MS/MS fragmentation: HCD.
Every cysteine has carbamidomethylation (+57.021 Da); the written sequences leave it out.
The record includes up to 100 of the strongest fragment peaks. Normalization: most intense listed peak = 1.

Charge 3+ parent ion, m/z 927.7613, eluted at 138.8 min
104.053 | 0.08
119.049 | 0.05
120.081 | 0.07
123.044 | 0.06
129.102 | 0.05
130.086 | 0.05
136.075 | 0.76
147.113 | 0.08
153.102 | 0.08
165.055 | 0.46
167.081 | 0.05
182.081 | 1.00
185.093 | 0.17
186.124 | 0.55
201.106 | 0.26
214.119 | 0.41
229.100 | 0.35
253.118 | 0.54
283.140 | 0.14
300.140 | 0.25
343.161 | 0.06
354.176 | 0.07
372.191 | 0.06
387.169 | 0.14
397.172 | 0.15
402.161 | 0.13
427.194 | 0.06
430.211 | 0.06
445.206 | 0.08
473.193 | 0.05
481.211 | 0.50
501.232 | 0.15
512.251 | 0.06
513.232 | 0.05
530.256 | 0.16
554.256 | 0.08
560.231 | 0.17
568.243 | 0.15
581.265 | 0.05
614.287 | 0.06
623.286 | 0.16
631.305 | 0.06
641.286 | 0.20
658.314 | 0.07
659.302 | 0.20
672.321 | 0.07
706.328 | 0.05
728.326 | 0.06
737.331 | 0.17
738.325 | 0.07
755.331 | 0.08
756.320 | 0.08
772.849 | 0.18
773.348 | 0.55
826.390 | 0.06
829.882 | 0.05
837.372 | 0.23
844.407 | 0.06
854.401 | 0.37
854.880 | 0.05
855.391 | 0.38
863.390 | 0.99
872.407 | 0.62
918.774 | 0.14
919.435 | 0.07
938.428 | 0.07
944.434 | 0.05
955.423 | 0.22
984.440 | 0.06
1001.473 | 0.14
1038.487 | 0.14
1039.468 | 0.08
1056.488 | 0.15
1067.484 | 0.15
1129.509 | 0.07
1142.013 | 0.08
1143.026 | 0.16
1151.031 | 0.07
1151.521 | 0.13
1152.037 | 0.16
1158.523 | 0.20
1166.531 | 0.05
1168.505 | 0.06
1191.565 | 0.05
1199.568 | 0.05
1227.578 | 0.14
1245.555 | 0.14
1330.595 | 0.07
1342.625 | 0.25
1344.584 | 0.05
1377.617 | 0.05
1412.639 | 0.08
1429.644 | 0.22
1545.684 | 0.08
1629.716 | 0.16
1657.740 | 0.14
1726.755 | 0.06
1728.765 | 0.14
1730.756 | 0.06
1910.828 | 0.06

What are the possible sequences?
- NVSAGTQDVPSPPSDYVERVDSPMAY (confident)

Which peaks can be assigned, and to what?
y1 (182.08); y2 (253.12); y4 (481.21); y5 (568.24); y8 (938.43); y9 (1067.48); y15++ (863.39); y17++ (955.42); b2 (214.12); b4 (372.19); b6 (530.26); b7 (658.31); b8 (773.35); b9 (872.41); b11 (1056.49); b22++ (1151.03); b23++ (1199.57); y15-NH3++ (854.88); y21-NH3++ (1168.51); b3-H2O (283.14); b4-H2O (354.18); b6-H2O (512.25); b6-NH3 (513.23); b7-NH3 (641.29); b8-H2O (755.33); b8-NH3 (756.32); b9-H2O (854.40); b9-NH3 (855.39); b11-H2O (1038.49); b11-NH3 (1039.47); b22-H2O++ (1142.01); a2 (186.12); int(PS-H2O) (167.08); int(PS) (185.09); int(PM-CO) (201.11); int(PM) (229.10); int(PMA) (300.14); int(QDV) (343.16); int(SPMA) (387.17); int(PPSD) (397.17); int(GTQD) (402.16); int(PPSDY) (560.23); int(PPSDYV) (659.30); imm(M) (104.05); imm(Y) (136.08)

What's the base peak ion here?
The peak at m/z 182.081 is assigned to y1, which represents the last residue (Y), charge 1+.